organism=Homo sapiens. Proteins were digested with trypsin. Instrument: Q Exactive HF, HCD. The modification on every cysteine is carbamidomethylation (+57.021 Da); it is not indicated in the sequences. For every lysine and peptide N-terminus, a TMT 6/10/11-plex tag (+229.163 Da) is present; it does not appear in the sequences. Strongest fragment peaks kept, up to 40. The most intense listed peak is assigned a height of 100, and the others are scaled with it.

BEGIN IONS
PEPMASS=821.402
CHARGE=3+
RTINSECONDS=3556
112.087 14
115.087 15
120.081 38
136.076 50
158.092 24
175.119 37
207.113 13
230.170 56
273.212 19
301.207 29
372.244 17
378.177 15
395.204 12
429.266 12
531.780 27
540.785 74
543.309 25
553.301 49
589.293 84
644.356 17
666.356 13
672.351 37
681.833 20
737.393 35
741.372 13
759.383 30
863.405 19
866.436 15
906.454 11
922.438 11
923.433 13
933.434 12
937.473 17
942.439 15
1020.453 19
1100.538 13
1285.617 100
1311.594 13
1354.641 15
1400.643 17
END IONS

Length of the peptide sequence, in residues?
21 residues in total.

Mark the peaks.
y(1)+ +R = 175.119 | y(3)+ +YG = 395.204 | y(6)+ +SAL = 666.356 | y(7)+ +A = 737.393 | y(8)+ +E = 866.436 | y(9)+ +A = 937.473 | y(10)+ +Y = 1100.538 | y(12)+ +GQ = 1285.617 | y(13)+ +N(deam) = 1400.643 | b(1)+ +A = 301.207 | b(2)+ +A = 372.244 | b(3)+ +G = 429.266 | b(4)+ +N = 543.309 | b(5)+ +E = 672.351 | b(6)+ +S = 759.383 | b(7)+ +F = 906.454 | b(8)++ +R = 531.780 | b(9)++ +N(deam) = 589.293 | b(11)++ +GQ = 681.833 | b(14)++ +YAE = 863.405 | b(16)++ +AS = 942.439 | y(1)-NH3+ = 158.092 | y(3)-NH3+ = 378.177 | b(6)-H2O+ = 741.372 | b(16)-H2O++ = 933.434 | a(1)+ = 273.212 | a(5)+ = 644.356 | imm(R-NH3) = 112.087 | imm(F) = 120.081 | imm(Y) = 136.076 | intact tag = 230.170

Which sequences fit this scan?
AAGNESFRN(deam)GQYAEASALYGR (very high)

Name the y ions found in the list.
y1, y3, y6, y7, y8, y9, y10, y12 and y13.